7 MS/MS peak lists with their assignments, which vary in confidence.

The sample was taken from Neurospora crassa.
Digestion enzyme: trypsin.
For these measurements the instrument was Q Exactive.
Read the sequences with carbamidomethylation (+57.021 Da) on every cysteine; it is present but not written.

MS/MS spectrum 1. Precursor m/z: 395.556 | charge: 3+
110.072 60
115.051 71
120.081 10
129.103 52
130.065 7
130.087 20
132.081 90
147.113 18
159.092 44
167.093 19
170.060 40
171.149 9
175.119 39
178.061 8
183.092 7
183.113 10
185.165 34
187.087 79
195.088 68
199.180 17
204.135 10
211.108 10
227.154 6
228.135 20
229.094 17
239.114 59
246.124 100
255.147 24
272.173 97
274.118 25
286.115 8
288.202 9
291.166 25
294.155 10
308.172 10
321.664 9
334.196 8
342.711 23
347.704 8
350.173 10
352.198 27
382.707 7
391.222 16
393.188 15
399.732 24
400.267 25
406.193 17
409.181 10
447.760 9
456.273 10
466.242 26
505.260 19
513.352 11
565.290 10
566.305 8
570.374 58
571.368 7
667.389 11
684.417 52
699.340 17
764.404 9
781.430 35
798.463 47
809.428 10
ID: SWINNGLKPR (prob. 99%)
Explained peaks:
110.072 60 ?
115.051 71 ?
120.081 10 ?
129.103 52 ?
130.065 7 ?
130.087 20 ?
132.081 90 ?
147.113 18 ?
159.092 44 imm. W
167.093 19 ?
170.060 40 ?
171.149 9 ?
175.119 39 y1
178.061 8 ?
183.092 7 ?
183.113 10 ?
185.165 34 ?
187.087 79 ?
195.088 68 ?
199.180 17 ?
204.135 10 ?
211.108 10 ?
227.154 6 ?
228.135 20 ?
229.094 17 ?
239.114 59 ?
246.124 100 a2
255.147 24 y2-NH3
272.173 97 y2
274.118 25 b2
286.115 8 internal NNG
288.202 9 ?
291.166 25 ?
294.155 10 ?
308.172 10 ?
321.664 9 ?
334.196 8 y6-NH3++
342.711 23 y6++
347.704 8 ?
350.173 10 ?
352.198 27 ?
382.707 7 ?
391.222 16 y7-NH3++
393.188 15 ?
399.732 24 y7++
400.267 25 y3
406.193 17 ?
409.181 10 ?
447.760 9 y8-NH3++
456.273 10 y8++
466.242 26 ?
505.260 19 ?
513.352 11 y4
565.290 10 ?
566.305 8 ?
570.374 58 y5
571.368 7 ?
667.389 11 y6-NH3
684.417 52 y6
699.340 17 ?
764.404 9 ?
781.430 35 y7-NH3
798.463 47 y7
809.428 10 ?

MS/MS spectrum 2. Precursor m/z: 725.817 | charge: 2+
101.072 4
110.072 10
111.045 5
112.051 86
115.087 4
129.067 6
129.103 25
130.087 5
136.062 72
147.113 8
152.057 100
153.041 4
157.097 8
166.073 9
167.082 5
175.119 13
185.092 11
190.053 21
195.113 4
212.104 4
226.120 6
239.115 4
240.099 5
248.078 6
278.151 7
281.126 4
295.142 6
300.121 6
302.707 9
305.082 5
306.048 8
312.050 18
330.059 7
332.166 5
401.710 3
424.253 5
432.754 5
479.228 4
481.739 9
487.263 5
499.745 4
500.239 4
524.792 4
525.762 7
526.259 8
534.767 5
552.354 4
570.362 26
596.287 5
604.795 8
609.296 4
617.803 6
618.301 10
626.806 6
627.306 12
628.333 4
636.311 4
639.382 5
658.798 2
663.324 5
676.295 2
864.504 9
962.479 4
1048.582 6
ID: [Acetyl]-M[Oxidation]DPSPQS[Phospho]PPTKK (prob. 99%)
Explained peaks:
101.072 4 imm. Q
110.072 10 ?
111.045 5 ?
112.051 86 ?
115.087 4 ?
129.067 6 ?
129.103 25 y1-H2O
130.087 5 y1-NH3
136.062 72 ?
147.113 8 y1
152.057 100 ?
153.041 4 ?
157.097 8 ?
166.073 9 ?
167.082 5 ?
175.119 13 ?
185.092 11 ?
190.053 21 b1
195.113 4 ?
212.104 4 ?
226.120 6 ?
239.115 4 ?
240.099 5 ?
248.078 6 ?
278.151 7 ?
281.126 4 ?
295.142 6 ?
300.121 6 ?
302.707 9 ?
305.082 5 b2
306.048 8 ?
312.050 18 ?
330.059 7 ?
332.166 5 ?
401.710 3 ?
424.253 5 ?
432.754 5 y8-H3PO4++
479.228 4 ?
481.739 9 y8++
487.263 5 ?
499.745 4 ?
500.239 4 ?
524.792 4 y10-H3PO4++
525.762 7 ?
526.259 8 ?
534.767 5 ?
552.354 4 y5-H2O
570.362 26 y5
596.287 5 ?
604.795 8 ?
609.296 4 ?
617.803 6 ?
618.301 10 ?
626.806 6 ?
627.306 12 ?
628.333 4 ?
636.311 4 ?
639.382 5 y6-H3PO4
658.798 2 ?
663.324 5 ?
676.295 2 ?
864.504 9 y8-H3PO4
962.479 4 y8
1048.582 6 y10-H3PO4

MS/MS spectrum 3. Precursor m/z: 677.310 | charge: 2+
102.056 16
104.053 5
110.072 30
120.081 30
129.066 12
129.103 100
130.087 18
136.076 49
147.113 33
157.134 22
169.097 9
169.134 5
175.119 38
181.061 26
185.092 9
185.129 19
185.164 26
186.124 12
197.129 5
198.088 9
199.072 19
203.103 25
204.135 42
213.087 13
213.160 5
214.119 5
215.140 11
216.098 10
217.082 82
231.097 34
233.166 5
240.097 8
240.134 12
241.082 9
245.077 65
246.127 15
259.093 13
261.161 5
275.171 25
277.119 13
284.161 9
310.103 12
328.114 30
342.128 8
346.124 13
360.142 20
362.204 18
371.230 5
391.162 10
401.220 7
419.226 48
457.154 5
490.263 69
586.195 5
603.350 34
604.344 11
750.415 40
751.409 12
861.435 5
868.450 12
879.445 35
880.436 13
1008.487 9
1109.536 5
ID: DETEEFIAGSAGK (prob. 99%)
Explained peaks:
102.056 16 imm. E
104.053 5 ?
110.072 30 ?
120.081 30 imm. F
129.066 12 internal AG
129.103 100 y1-H2O
130.087 18 y1-NH3
136.076 49 ?
147.113 33 y1
157.134 22 internal IA-CO
169.097 9 ?
169.134 5 ?
175.119 38 ?
181.061 26 ?
185.092 9 ?
185.129 19 internal IA
185.164 26 ?
186.124 12 y2-H2O
197.129 5 ?
198.088 9 internal AGS-H2O
199.072 19 ?
203.103 25 internal ET-CO
204.135 42 y2
213.087 13 internal ET-H2O
213.160 5 ?
214.119 5 ?
215.140 11 ?
216.098 10 internal AGS
217.082 82 a2
231.097 34 internal ET
233.166 5 internal FI-CO
240.097 8 ?
240.134 12 ?
241.082 9 internal EE-H2O
245.077 65 b2
246.127 15 ?
259.093 13 internal EE
261.161 5 internal FI
275.171 25 y3
277.119 13 internal EF
284.161 9 ?
310.103 12 ?
328.114 30 b3-H2O
342.128 8 internal ETE-H2O
346.124 13 b3
360.142 20 internal ETE
362.204 18 y4
371.230 5 ?
391.162 10 ?
401.220 7 y5-H2O
419.226 48 y5
457.154 5 b4-H2O
490.263 69 y6
586.195 5 b5-H2O
603.350 34 y7
604.344 11 ?
750.415 40 y8
751.409 12 ?
861.435 5 y9-H2O
868.450 12 ?
879.445 35 y9
880.436 13 ?
1008.487 9 y10
1109.536 5 y11

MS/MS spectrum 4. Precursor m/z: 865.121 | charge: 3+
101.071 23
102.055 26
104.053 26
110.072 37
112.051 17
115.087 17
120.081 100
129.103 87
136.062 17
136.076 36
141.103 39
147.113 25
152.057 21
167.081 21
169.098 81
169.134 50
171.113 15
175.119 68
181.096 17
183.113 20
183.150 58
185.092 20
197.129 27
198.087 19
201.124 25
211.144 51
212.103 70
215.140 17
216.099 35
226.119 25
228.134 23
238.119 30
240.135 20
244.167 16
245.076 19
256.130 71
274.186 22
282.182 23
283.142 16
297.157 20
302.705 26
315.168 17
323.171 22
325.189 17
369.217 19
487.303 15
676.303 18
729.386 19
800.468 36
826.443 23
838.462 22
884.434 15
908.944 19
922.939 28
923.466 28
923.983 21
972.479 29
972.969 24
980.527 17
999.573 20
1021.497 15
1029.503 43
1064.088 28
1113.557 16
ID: IPASPAIS[Phospho]TSALYSPRTPLSAASVR (prob. 45%); IPASPAIST[Phospho]SALYSPRTPLSAASVR (prob. 15%); IPASPAISTSALYSPRT[Phospho]PLSAASVR (prob. 15%); IPASPAISTSALYS[Phospho]PRTPLSAASVR (prob. 10%)
Positional isomers that this scan does not fully resolve.
Explained peaks under the best match:
101.071 23 ?
102.055 26 ?
104.053 26 ?
110.072 37 ?
112.051 17 ?
115.087 17 ?
120.081 100 ?
129.103 87 ?
136.062 17 ?
136.076 36 imm. Y
141.103 39 ?
147.113 25 ?
152.057 21 ?
167.081 21 ?
169.098 81 ?
169.134 50 ?
171.113 15 ?
175.119 68 y1
181.096 17 ?
183.113 20 ?
183.150 58 a2
185.092 20 ?
197.129 27 ?
198.087 19 ?
201.124 25 ?
211.144 51 b2
212.103 70 ?
215.140 17 ?
216.099 35 ?
226.119 25 ?
228.134 23 ?
238.119 30 internal PAS-H2O
240.135 20 ?
244.167 16 ?
245.076 19 ?
256.130 71 internal PAS
274.186 22 y2
282.182 23 b3
283.142 16 ?
297.157 20 ?
302.705 26 ?
315.168 17 ?
323.171 22 ?
325.189 17 ?
369.217 19 b4
487.303 15 ?
676.303 18 ?
729.386 19 ?
800.468 36 y8
826.443 23 ?
838.462 22 y16++
884.434 15 ?
908.944 19 ?
922.939 28 ?
923.466 28 ?
923.983 21 ?
972.479 29 y18++
972.969 24 ?
980.527 17 ?
999.573 20 ?
1021.497 15 ?
1029.503 43 ?
1064.088 28 y21-H3PO4++
1113.557 16 ?

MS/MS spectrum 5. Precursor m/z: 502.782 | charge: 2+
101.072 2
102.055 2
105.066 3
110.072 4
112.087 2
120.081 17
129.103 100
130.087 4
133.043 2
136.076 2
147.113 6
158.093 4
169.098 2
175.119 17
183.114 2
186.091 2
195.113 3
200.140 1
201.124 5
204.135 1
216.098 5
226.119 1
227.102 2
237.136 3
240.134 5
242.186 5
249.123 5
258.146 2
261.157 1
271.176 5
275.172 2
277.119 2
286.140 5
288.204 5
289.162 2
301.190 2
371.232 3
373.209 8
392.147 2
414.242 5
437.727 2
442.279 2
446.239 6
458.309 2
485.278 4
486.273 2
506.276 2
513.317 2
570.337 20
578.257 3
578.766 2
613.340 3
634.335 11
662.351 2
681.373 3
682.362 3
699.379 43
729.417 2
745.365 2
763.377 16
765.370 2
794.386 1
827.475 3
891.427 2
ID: IKEGAAM[Oxidation]IR (prob. 99%)
Explained peaks:
101.072 2 ?
102.055 2 imm. E
105.066 3 ?
110.072 4 ?
112.087 2 imm. R-NH3
120.081 17 ?
129.103 100 ?
130.087 4 ?
133.043 2 ?
136.076 2 ?
147.113 6 ?
158.093 4 y1-NH3
169.098 2 ?
175.119 17 y1
183.114 2 ?
186.091 2 ?
195.113 3 ?
200.140 1 ?
201.124 5 ?
204.135 1 ?
216.098 5 ?
226.119 1 ?
227.102 2 ?
237.136 3 ?
240.134 5 ?
242.186 5 b2
249.123 5 ?
258.146 2 ?
261.157 1 ?
271.176 5 y2-NH3
275.172 2 ?
277.119 2 ?
286.140 5 ?
288.204 5 y2
289.162 2 y5++
301.190 2 ?
371.232 3 b3
373.209 8 ?
392.147 2 ?
414.242 5 y8-CH4SO++
437.727 2 y8-NH3++
442.279 2 y4-CH4SO
446.239 6 y8++
458.309 2 ?
485.278 4 ?
486.273 2 ?
506.276 2 y4
513.317 2 y5-CH4SO
570.337 20 y6-CH4SO
578.257 3 ?
578.766 2 ?
613.340 3 ?
634.335 11 y6
662.351 2 ?
681.373 3 ?
682.362 3 ?
699.379 43 y7-CH4SO
729.417 2 ?
745.365 2 y7-H2O
763.377 16 y7
765.370 2 ?
794.386 1 ?
827.475 3 y8-CH4SO
891.427 2 ?

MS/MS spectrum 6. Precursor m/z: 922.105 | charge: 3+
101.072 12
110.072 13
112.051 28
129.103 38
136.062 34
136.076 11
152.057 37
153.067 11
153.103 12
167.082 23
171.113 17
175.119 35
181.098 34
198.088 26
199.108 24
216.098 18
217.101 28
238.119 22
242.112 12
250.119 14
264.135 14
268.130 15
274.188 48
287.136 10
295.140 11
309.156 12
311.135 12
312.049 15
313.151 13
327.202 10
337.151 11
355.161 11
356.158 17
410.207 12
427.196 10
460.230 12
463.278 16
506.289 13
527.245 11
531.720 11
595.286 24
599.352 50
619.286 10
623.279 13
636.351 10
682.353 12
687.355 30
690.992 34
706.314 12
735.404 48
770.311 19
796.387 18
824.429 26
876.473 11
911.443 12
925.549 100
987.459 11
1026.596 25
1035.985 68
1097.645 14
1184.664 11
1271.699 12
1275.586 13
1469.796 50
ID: M[Oxidation]PPSQSGS[Phospho]PGSSVPTSSATPTKPVEVR (prob. 45%); M[Oxidation]PPSQS[Phospho]GSPGSSVPTSSATPTKPVEVR (prob. 20%); M[Oxidation]PPS[Phospho]QSGSPGSSVPTSSATPTKPVEVR (prob. 10%); M[Oxidation]PPSQSGSPGS[Phospho]SVPTSSATPTKPVEVR (prob. 5%)
Positional isomers that this scan does not fully resolve.
Explained peaks under the best match:
101.072 12 imm. Q
110.072 13 ?
112.051 28 ?
129.103 38 ?
136.062 34 ?
136.076 11 ?
152.057 37 ?
153.067 11 ?
153.103 12 ?
167.082 23 ?
171.113 17 ?
175.119 35 y1
181.098 34 b2-CH4SO
198.088 26 ?
199.108 24 ?
216.098 18 ?
217.101 28 a2
238.119 22 ?
242.112 12 internal PGS
250.119 14 ?
264.135 14 ?
268.130 15 ?
274.188 48 y2
287.136 10 ?
295.140 11 internal PSQ-H2O
309.156 12 ?
311.135 12 ?
312.049 15 ?
313.151 13 internal PSQ
327.202 10 internal PTK
337.151 11 ?
355.161 11 ?
356.158 17 ?
410.207 12 internal PPSQ
427.196 10 ?
460.230 12 ?
463.278 16 y8++
506.289 13 ?
527.245 11 ?
531.720 11 ?
595.286 24 ?
599.352 50 y5
619.286 10 ?
623.279 13 ?
636.351 10 y12++
682.353 12 ?
687.355 30 ?
690.992 34 ?
706.314 12 ?
735.404 48 y14++
770.311 19 b8-H3PO4
796.387 18 ?
824.429 26 ?
876.473 11 ?
911.443 12 ?
925.549 100 y8
987.459 11 ?
1026.596 25 y9
1035.985 68 ?
1097.645 14 ?
1184.664 11 y11
1271.699 12 y12
1275.586 13 ?
1469.796 50 y14

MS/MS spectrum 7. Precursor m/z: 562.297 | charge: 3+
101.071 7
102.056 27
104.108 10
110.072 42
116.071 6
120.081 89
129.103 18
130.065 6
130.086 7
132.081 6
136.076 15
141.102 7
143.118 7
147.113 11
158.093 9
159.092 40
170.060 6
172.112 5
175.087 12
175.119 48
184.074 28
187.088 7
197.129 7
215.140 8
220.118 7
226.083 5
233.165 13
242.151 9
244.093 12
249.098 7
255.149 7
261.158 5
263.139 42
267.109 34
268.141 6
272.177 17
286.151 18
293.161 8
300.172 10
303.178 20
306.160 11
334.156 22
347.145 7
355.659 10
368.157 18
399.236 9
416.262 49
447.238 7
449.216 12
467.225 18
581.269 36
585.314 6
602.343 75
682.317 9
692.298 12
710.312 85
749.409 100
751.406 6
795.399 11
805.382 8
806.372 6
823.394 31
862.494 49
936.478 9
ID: HETVNELLFWIQR (prob. 99%)
Explained peaks:
101.071 7 imm. Q
102.056 27 imm. E
104.108 10 ?
110.072 42 imm. H
116.071 6 ?
120.081 89 imm. F
129.103 18 ?
130.065 6 ?
130.086 7 ?
132.081 6 ?
136.076 15 ?
141.102 7 ?
143.118 7 ?
147.113 11 ?
158.093 9 y1-NH3
159.092 40 imm. W
170.060 6 ?
172.112 5 ?
175.087 12 ?
175.119 48 y1
184.074 28 ?
187.088 7 ?
197.129 7 ?
215.140 8 ?
220.118 7 ?
226.083 5 internal NE-H2O
233.165 13 internal LF-CO
242.151 9 internal IQ
244.093 12 internal NE
249.098 7 b2-H2O
255.149 7 ?
261.158 5 internal LF
263.139 42 ?
267.109 34 b2
268.141 6 ?
272.177 17 internal WI-CO
286.151 18 y2-NH3
293.161 8 y4-NH3++
300.172 10 internal WI
303.178 20 y2
306.160 11 internal FW-CO
334.156 22 internal FW
347.145 7 b6-NH3++
355.659 10 b6++
368.157 18 b3
399.236 9 y3-NH3
416.262 49 y3
447.238 7 internal LFW
449.216 12 b4-H2O
467.225 18 b4
581.269 36 b5
585.314 6 y4-NH3
602.343 75 y4
682.317 9 a6
692.298 12 b6-H2O
710.312 85 b6
749.409 100 y5
751.406 6 ?
795.399 11 a7
805.382 8 b7-H2O
806.372 6 b7-NH3
823.394 31 b7
862.494 49 y6
936.478 9 b8